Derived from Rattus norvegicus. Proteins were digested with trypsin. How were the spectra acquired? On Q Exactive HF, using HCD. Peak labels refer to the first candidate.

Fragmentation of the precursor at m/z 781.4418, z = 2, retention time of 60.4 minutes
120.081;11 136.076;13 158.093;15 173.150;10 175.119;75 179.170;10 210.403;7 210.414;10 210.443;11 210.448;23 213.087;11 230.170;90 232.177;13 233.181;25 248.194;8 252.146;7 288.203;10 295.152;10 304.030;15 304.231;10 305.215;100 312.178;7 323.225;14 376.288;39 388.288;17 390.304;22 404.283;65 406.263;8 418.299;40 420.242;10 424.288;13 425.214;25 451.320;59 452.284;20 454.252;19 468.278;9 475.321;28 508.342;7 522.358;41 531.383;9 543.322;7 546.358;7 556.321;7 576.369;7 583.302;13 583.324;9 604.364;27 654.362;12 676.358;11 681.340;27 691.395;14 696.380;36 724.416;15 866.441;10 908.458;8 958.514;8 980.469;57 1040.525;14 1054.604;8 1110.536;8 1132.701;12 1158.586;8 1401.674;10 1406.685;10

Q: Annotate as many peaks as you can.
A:
y1: 451.320
y2: 522.358
y4: 724.416
y6: 958.514
b1: 404.283
b2: 475.321
b3: 604.364
b4: 691.395
b7: 1040.525
a1: 376.288
a3: 576.369
imm F: 120.081
tag ion: 305.215

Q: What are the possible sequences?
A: {"(+304.21)-VAESFSDAK(+304.21)": 0.99}

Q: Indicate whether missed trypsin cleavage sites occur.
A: Count: 0.

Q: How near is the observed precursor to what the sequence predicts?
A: By calculation the m/z is 781.4395, which means an error of +2.9 ppm.

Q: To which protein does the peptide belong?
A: Phenylalanine-4-hydroxylase (Pah, P04176), residues 388 to 396.

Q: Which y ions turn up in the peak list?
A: y1, y2, y4 and y6.